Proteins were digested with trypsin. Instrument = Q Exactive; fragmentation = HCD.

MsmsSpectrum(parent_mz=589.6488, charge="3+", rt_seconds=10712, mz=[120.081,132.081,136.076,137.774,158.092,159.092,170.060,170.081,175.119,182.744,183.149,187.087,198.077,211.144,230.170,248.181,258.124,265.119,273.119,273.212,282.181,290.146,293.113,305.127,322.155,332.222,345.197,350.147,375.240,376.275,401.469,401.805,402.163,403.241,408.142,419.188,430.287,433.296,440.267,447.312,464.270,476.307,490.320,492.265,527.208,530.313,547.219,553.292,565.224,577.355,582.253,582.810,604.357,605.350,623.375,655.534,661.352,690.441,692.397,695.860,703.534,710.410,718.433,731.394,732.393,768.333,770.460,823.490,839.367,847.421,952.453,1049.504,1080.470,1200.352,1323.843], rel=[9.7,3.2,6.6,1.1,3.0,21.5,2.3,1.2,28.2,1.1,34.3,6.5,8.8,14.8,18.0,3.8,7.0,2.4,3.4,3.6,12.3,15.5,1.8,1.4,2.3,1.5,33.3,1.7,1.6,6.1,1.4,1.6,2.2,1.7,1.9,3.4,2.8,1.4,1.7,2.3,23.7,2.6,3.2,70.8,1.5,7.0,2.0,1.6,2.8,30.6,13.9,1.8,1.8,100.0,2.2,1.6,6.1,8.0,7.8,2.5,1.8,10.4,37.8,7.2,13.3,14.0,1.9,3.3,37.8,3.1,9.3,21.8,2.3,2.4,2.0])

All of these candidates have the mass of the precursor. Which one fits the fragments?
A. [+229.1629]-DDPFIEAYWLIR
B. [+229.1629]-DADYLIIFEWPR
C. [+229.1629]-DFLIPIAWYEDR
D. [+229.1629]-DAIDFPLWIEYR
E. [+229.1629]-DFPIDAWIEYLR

C
How many b and y ions match? 2 for A, 2 for B, 12 for C, 2 for D and 3 for E.

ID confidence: confident
Fragment ions: 120.08 (immonium F) | 136.08 (immonium Y) | 158.09 (y1-NH3+) | 159.09 (immonium W) | 175.12 (y1+) | 183.15 (int. IP-CO) | 211.14 (int. IP) | 230.17 (intact tag) | 258.12 (int. AW) | 265.12 (int. YE-CO) | 273.12 (y2-NH3+) | 282.18 (int. PIA) | 290.15 (y2+) | 293.11 (int. YE) | 322.16 (int. WY-CO) | 345.20 (b1+) | 350.15 (int. WY) | 402.16 (y3-NH3+) | 408.14 (int. YED) | 419.19 (y3+) | 464.27 (a2+) | 492.27 (b2+) | 565.22 (y4-NH3+) | 577.36 (a3+) | 582.25 (y4+) | 605.35 (b3+) | 690.44 (a4+) | 718.43 (b4+) | 768.33 (y5+) | 839.37 (y6+) | 952.45 (y7+) | 1049.50 (y8+)